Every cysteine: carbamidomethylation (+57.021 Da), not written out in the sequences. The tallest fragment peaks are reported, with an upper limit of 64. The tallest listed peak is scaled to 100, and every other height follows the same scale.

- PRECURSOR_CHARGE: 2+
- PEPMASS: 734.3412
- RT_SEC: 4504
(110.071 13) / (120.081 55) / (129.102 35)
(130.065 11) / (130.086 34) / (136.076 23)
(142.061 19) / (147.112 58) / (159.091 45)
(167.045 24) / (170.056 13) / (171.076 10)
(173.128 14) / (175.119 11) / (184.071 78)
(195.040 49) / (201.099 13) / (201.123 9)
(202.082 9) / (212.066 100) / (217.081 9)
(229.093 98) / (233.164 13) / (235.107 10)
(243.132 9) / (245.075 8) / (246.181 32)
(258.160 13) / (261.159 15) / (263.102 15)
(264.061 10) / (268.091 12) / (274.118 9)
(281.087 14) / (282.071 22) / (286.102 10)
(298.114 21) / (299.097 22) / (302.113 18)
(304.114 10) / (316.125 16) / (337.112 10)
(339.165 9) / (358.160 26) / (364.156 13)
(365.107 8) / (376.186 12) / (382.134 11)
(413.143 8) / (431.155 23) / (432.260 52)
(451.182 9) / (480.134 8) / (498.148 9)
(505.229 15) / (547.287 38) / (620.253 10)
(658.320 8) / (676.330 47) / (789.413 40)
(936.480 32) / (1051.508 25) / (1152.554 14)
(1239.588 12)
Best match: NNSTDFIEDWVK - high, 99%
PTMs: none
Formula: C65H94N16O23
Theoretical neutral mass: 1466.6678 Da
Mass error: +0.1 ppm
Explained intensity: 76%
Cleavages seen: 10 of 11
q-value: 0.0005
Measured neutral mass: 1466.668 Da
Order not shown by the fragments: none
Explained peaks:
147.112,y1
246.181,y2
432.260,y3
547.287,y4
676.330,y5
789.413,y6
936.480,y7
1051.508,y8
1152.554,y9
1239.588,y10
229.093,b2
316.125,b3
129.102,y1-H2O
130.086,y1-NH3
658.320,y5-H2O
212.066,b2-NH3
298.114,b3-H2O
299.097,b3-NH3
201.099,a2
184.071,internal NS-H2O
202.082,internal NS
217.081,internal TD
233.164,internal FI-CO
235.107,internal DF-CO
243.132,internal IE
245.075,internal ED
261.159,internal FI
263.102,internal DF
274.118,internal DW-CO
286.102,internal STD-H2O
302.113,internal DW
304.114,internal STD
358.160,internal IED
376.186,internal DFI
413.143,internal EDW-H2O
431.155,internal EDW
451.182,internal STDF
505.229,internal DFIE
120.081,F immonium
159.091,W immonium

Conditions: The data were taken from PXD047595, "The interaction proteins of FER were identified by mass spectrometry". Source species: Arabidopsis thaliana. Recorded for this sample: genotype: FER-GFP transgenic; treatment: FER-GFP pull-down. The proteins underwent trypsin digestion. Peptides were fragmented with HCD and the spectra were recorded on Q Exactive Plus.